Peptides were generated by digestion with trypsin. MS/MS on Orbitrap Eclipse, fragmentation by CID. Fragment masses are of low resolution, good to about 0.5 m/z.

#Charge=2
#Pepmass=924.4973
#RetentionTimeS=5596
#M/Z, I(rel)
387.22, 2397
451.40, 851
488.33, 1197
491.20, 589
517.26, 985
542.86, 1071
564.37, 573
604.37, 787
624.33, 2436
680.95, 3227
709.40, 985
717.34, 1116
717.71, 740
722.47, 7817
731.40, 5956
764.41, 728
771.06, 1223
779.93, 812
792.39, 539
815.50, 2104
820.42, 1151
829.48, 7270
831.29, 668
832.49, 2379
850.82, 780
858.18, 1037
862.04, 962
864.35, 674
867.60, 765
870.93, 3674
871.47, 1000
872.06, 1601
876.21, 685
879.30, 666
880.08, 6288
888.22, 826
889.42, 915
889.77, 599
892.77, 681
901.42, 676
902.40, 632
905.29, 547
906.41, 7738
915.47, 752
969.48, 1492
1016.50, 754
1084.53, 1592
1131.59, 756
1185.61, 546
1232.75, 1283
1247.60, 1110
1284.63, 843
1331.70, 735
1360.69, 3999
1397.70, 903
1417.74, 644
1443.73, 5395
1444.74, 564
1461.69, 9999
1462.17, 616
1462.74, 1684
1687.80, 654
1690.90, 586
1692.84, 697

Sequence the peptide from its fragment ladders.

With a charge of 2+, the precursor at m/z 924.4973 amounts to 1846.980 Da as a neutral molecule.

Take water plus a proton (19.018) as the start and read the y series from the C-terminus:
y ion 387.22: +368.20 = an open gap
y ion 488.33: +101.11 = T
y ion 764.41: +276.08 = a gap (could be E + F, or E + M(+15.99), or L/I + Y, in either order)
y ion 879.30: +114.89 = D
y ion 1016.50: +137.20 = H
y ion 1131.59: +115.09 = D
Beyond the last y ion, up to the whole peptide (MH+): 716.40 = an open gap

Here is the b series, read from the N-terminus and starting from a proton (1.007):
b1 491.20: +490.19 = W with the terminal +304.21
b2 604.37: +113.17 = L/I
b3 717.34: +112.97 = L/I
b4 832.49: +115.15 = D
b5 969.48: +136.99 = H
b6 1084.53: +115.05 = D
b7 1247.60: +163.07 = Y
b8 1360.69: +113.09 = L/I
b9 1461.69: +101.00 = T
Last b ion to MH+ minus water: 368.29 = an open gap

Partial sequence: [TMTpro]-WLLDHDYLT<gap 368.20>. Read L as L or I.

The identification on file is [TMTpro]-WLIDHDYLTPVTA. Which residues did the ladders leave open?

Gap 368.20 -> PVTA (368.206)
The whole peptide comes to 1846.979 Da, against 1846.980 measured.

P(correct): 99%
Marked peaks:
387.22,y4
488.33,y5
491.20,b1
542.86,b6^2
604.37,b2
624.33,b7^2
680.95,b8^2
717.34,b3
722.47,b9-H2O^2
731.40,b9^2
764.41,y7
771.06,b10-H2O^2
779.93,b10^2
829.48,b11^2
832.49,b4
879.30,y8
880.08,b12^2
915.47,precursor-H2O^2
969.48,b5
1016.50,y9
1084.53,b6
1131.59,y10
1247.60,b7
1360.69,b8
1443.73,b9-H2O
1461.69,b9